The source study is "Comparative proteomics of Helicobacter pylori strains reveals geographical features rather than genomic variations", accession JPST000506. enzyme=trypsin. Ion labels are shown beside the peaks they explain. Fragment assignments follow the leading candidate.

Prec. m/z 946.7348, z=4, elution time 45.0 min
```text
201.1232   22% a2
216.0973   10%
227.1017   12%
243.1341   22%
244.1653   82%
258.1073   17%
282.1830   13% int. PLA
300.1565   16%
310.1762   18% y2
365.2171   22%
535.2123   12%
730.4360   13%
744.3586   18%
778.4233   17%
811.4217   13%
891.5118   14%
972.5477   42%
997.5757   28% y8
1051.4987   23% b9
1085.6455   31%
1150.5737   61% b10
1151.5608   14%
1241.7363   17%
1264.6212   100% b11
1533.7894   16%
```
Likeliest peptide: DLNSEHIEIVNPEMPLATINEDAQLNFSLIIYK [60%]